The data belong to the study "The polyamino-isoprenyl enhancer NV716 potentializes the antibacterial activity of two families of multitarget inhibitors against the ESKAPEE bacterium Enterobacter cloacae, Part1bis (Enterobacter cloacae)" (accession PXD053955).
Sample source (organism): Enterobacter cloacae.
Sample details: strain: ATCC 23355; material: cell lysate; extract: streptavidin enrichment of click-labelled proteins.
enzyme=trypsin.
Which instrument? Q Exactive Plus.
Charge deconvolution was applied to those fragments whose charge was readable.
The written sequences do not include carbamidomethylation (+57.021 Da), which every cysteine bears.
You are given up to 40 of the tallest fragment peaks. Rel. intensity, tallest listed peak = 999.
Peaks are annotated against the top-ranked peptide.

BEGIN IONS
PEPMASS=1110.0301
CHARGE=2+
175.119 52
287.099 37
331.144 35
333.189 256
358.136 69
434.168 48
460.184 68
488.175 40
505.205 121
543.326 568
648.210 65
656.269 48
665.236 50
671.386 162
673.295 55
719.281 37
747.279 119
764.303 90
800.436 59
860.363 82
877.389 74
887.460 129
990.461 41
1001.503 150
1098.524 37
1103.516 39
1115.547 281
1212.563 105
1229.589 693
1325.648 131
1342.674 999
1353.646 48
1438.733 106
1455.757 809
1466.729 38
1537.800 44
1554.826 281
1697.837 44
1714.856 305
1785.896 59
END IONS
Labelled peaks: 175.119 y1 | 287.099 internal DGN | 331.144 internal ACV | 333.189 y3 | 358.136 internal DGNA | 434.168 b4 | 488.175 b5-NH3 | 505.205 b5 | 543.326 y5 | 648.210 b6-NH3 | 665.236 b6 | 671.386 y6 | 747.279 b7-NH3 | 764.303 b7 | 860.363 b8-NH3 | 877.389 b8 | 887.460 y8 | 1001.503 y9 | 1098.524 y10-NH3 | 1115.547 y10 | 1212.563 y11-NH3 | 1229.589 y11 | 1325.648 y12-NH3 | 1342.674 y12 | 1438.733 y13-NH3 | 1455.757 y13 | 1537.800 y14-NH3 | 1554.826 y14 | 1697.837 y15-NH3 | 1714.856 y15 | 1785.896 y16
Likeliest peptide: FDGNACVILNNNSEQPIGTR, secure, 99%
Formula: C92H147N29O33S; Calculated mass: 2218.0437 Da; Precursor mass error: +0.9 ppm; Explained intensity: 93%; Cleavages seen: 13 of 19; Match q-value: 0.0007; Protein match: Large ribosomal subunit protein uL14 (rplN, A0A094XHP3); Position in protein: 79-98; Species: Enterobacter cloacae; Stretches of unproven order: F1-N4, S13-E14, P16-I17, G18-T19